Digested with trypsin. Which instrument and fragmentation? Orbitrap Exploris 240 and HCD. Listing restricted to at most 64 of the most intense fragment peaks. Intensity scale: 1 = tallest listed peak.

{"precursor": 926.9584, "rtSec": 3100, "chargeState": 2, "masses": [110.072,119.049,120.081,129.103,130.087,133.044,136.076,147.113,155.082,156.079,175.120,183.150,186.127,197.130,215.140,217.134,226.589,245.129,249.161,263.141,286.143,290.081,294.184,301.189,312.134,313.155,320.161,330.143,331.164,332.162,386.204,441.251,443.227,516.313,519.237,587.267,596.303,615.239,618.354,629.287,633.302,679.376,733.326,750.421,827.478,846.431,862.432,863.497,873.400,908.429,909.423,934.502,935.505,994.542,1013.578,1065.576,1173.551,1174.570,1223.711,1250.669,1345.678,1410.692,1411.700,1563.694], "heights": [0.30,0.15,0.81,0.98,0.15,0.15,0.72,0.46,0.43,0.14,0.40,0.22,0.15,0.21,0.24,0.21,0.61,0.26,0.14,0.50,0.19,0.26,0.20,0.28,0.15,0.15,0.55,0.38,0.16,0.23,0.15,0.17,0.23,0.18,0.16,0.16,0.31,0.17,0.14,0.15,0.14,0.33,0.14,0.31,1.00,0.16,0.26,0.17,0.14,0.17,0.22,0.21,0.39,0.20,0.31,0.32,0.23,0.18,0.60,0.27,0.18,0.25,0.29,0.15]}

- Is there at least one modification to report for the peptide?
  Affirmative: carbamidomethylation on C5.

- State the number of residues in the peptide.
  It contains 16 residues.

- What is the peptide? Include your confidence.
  NSQLC(cam)GQAMIAYLQQK
Confidence: secure

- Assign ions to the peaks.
  129.103 y_1-H2O | 130.087 y_1-NH3 | 133.044 immonium C(cam) | 136.076 immonium Y | 147.113 y_1 | 312.134 b_3-H2O | 330.143 b_3 | 386.204 y_3-NH3 | 443.227 b_4 | 516.313 y_4 | 679.376 y_5 | 750.421 y_6 | 863.497 y_7 | 994.542 y_8 | 1065.576 y_9 | 1250.669 y_11 | 1410.692 y_12 | 1411.700 y_12+i

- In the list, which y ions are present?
  y1, y4, y5, y6, y7, y8, y9, y11 and y12.

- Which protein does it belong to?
  Coatomer subunit alpha-1 (At1g62020, Q94A40), residues 619 to 634; it is shared, with other genes numbering 5.

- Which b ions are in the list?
  b3 and b4.

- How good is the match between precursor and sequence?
  The mass error is +2.8 ppm, as the calculated m/z is 926.9558.